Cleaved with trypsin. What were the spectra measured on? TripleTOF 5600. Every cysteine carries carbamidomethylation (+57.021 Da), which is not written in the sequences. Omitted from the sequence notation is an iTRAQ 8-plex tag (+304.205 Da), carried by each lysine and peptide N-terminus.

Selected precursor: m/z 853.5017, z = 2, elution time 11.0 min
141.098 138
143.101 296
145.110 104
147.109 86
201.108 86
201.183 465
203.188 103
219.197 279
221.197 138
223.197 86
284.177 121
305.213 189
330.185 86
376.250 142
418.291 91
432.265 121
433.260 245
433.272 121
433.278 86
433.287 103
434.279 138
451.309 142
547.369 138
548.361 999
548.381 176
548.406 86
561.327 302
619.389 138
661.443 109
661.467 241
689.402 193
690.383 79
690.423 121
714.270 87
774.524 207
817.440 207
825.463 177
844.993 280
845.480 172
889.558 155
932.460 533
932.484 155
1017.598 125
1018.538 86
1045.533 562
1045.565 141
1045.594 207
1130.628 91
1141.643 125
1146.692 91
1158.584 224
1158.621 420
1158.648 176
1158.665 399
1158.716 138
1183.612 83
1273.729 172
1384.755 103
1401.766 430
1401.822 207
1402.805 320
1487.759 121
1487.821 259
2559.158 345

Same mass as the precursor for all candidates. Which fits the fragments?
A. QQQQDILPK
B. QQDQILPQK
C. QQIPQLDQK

Candidate A.

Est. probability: 99%
Peak identities: 548.361 (y2+); 661.467 (y3+); 774.524 (y4+); 889.558 (y5+); 1273.729 (y8+); 433.272 (b1+); 561.327 (b2+); 689.402 (b3+); 817.440 (b4+); 932.484 (b5+); 1045.565 (b6+); 1158.648 (b7+); 844.993 (precursor-NH3++); 305.213 (whole tag)